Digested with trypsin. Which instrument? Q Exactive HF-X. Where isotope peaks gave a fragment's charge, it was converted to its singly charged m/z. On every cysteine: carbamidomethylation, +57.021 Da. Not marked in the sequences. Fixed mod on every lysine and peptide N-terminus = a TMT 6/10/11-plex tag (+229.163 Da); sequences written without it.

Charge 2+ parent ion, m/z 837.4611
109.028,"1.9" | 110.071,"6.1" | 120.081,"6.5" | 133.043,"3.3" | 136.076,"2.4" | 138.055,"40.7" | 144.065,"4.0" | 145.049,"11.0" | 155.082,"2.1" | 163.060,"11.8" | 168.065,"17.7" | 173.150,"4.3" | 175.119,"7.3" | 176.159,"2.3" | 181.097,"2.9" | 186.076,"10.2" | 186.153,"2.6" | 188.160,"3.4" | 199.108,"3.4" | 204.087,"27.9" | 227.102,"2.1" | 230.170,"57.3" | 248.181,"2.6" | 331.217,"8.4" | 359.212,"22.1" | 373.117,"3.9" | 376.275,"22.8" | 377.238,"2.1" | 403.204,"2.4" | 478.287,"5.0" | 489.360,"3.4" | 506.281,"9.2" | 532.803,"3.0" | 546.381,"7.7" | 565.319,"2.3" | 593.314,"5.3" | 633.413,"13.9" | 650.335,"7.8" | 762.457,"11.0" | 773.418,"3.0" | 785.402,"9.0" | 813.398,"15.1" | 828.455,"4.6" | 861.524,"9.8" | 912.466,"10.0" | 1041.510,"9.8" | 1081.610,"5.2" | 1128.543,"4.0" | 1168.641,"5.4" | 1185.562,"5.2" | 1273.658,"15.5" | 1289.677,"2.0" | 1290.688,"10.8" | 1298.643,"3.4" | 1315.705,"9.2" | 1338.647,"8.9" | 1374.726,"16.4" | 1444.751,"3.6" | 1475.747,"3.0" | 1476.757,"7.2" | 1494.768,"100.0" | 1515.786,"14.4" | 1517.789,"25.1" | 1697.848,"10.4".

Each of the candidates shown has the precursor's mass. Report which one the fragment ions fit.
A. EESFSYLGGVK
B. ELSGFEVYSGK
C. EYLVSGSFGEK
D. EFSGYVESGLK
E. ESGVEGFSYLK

It is D, EFSGYVESGLK.

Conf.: secure, 99%
Marked peaks:
y1 +K	376.275
y2 +L	489.360
y3 +G	546.381
y4 +S	633.413
y5 +E	762.457
y6 +V	861.524
y8 +GY	1081.610
y9 +S	1168.641
y10 +F	1315.705
b1 +E	359.212
b2 +F	506.281
b3 +S	593.314
b4 +G	650.335
b5 +Y	813.398
b6 +V	912.466
b7 +E	1041.510
b8 +S	1128.543
b9 +G	1185.562
b10 +L	1298.643
a1	331.217
a2	478.287
a3	565.319
a5	785.402
precursor-H2O^2+	828.455
Imm-F	120.081
Imm-Y	136.076
intact tag	230.170